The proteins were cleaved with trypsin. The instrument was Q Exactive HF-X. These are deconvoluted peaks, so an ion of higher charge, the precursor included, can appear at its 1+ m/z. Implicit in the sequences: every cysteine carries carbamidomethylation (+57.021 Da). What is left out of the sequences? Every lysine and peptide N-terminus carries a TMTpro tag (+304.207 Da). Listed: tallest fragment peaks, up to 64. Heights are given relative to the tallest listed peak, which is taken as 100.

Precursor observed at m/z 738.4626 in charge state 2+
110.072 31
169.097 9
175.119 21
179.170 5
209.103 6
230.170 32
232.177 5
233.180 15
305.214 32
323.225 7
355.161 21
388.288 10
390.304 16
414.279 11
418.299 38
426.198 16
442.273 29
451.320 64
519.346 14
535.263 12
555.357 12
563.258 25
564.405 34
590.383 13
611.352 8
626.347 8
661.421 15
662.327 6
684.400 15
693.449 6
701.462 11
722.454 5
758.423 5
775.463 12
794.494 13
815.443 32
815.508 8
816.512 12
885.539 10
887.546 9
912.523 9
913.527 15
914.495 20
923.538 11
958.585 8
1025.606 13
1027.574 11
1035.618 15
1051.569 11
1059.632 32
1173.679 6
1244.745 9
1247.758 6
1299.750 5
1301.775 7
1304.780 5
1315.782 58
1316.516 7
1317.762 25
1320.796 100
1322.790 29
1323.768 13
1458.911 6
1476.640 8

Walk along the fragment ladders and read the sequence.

The 2+ precursor ion, m/z 738.4626, has neutral mass 1474.911 Da.

Stepping through the y ions from the C-terminus, beginning from water plus a proton (19.018):
y1 451.320: +432.302 = K(+304.21)
y2 564.405: +113.085 = L/I
y3 701.462: +137.057 = H
y(n) 815.508: +114.046 = tentatively N, or G + G
How far from the last y ion to MH+? 660.41 = a gap of unknown composition

b ions read from the N-terminal end; the starting point is a proton (1.007):
b1 418.299: +417.292 = L/I with the terminal +304.21
b2 519.346: +101.047 = T
b3 590.383: +71.037 = A
b4 661.421: +71.038 = A
b(n) 775.463: +114.042 = tentatively N, or G + G
b(n) 912.523: +137.060 = H
b(n) 1025.606: +113.083 = L/I
The last b ion falls 432.30 short of MH+ minus water, which corresponds to K(+304.21)

From these steps alone: LTAA[114.042]HLK. L = Leu or Ile.

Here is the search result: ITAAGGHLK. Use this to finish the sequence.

114.042 Da is GG, whose residues add up to 114.043.
The peptide's calculated mass is 1474.912 Da.

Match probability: 99%
Fragment assignments:
ion	m/z
imm H	110.072
tag ion	305.214
a1	390.304
b1	418.299
y1	451.320
b2	519.346
y2	564.405
b3	590.383
b4	661.421
y3	701.462
b6	775.463
y5	815.508
b7	912.523
b8	1025.606